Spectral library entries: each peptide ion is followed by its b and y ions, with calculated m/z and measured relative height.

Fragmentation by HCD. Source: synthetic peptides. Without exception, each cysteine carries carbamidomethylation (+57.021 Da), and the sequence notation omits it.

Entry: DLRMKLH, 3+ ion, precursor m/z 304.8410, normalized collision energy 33
156.08 = 100 (y1)
193.11 = 2 (b3^2)
229.12 = 1 (b2)
264.65 = 1 (y4^2)
269.16 = 18 (y2)
342.70 = 16 (y5^2)
385.22 = 10 (b3)
397.26 = 4 (y3)
399.24 = 10 (y6^2)
516.26 = 1 (b4)
528.30 = 2 (y4)
644.35 = 1 (b5)
684.40 = 1 (y5)

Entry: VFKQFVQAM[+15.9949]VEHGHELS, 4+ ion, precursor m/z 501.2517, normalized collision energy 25
106.05 = 10 (y1)
110.07 = 4 (immonium H)
247.14 = 14 (b2)
325.69 = 6 (b5^2)
375.22 = 6 (b6^2)
418.52 = 5 (y11^3)
503.30 = 5 (b4)
527.73 = 5 (y9^2)
542.26 = 3 (y5)
552.28 = 14 (b14^3)
563.25 = 34 (y10^2)
585.95 = 78 (y15^3)
595.29 = 40 (b15^3)
627.28 = 69 (y11^2)
632.99 = 7 (b16^3)
634.98 = 100 (y16^3)
650.37 = 45 (b5)
676.82 = 14 (y12^2)
679.32 = 10 (y6)
749.43 = 10 (b6)
750.35 = 12 (y13^2)
759.38 = 5 (b13^2)
814.38 = 22 (y14^2)
907.43 = 5 (y8)
1054.46 = 4 (y9)

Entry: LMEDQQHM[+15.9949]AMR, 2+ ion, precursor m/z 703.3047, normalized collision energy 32
175.12 = 28 (y1)
245.13 = 61 (b2)
306.16 = 15 (y2)
374.17 = 21 (b3)
377.20 = 64 (y3)
516.72 = 32 (y8^2)
524.23 = 38 (y4)
581.24 = 59 (y9^2)
646.76 = 100 (y10^2)
661.29 = 63 (y5)
789.35 = 29 (y6)
917.41 = 28 (y7)
1032.43 = 33 (y8)
1161.48 = 62 (y9)

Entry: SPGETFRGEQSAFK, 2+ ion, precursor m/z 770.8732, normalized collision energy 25
147.11 = 64 (y1)
294.18 = 100 (y2)
365.22 = 22 (y3)
371.16 = 11 (b4)
452.25 = 12 (y4)
580.31 = 32 (y5)
585.80 = 11 (y10^2)
624.29 = 71 (b12^2)
678.83 = 57 (y12^2)
697.82 = 49 (b13^2)
727.36 = 39 (y13^2)
766.37 = 10 (y7)
775.37 = 8 (b7)
961.44 = 33 (b9)
1089.50 = 27 (b10)
1170.59 = 13 (y10)
1176.53 = 18 (b11)
1247.57 = 83 (b12)
1394.63 = 66 (b13)